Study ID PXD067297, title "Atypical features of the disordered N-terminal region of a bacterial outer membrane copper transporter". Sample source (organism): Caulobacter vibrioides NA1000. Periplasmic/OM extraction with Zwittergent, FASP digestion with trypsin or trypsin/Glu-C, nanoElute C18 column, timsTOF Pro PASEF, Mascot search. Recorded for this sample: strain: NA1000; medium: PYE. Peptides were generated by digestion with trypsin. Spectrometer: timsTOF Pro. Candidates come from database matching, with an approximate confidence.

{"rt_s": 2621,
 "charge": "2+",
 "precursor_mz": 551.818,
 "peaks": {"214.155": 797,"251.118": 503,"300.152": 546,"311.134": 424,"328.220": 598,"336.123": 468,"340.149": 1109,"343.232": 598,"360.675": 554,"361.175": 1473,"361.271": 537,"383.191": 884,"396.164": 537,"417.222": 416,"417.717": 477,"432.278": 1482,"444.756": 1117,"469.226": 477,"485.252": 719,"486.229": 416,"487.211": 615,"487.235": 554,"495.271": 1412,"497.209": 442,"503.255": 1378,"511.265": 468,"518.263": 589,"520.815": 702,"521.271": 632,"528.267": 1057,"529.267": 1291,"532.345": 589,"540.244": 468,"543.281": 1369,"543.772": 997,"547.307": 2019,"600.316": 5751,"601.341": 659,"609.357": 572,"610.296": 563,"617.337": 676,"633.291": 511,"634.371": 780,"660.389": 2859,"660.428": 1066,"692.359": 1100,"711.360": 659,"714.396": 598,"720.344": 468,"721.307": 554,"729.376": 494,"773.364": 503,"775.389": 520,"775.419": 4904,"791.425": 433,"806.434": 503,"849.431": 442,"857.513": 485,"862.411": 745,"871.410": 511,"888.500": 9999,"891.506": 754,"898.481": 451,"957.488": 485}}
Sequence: TILDIDALTK - firm
PTMs: none
Monoisotopic mass: 1101.6281 Da
Intensity explained: 36%
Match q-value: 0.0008
From protein: Serine protease, peptidase family S9A (CCNA_03802, A0A0H3CD87)
Protein positions: 140-149
Peptide ends: one end was not made by the enzyme
Peaks accounted for: 300.152 int(IDA); 328.220 b3+; 343.232 y3-H2O+; 432.278 y4+; 444.756 y8++; 547.307 y5+; 660.389 y6+; 775.419 y7+; 888.500 y8+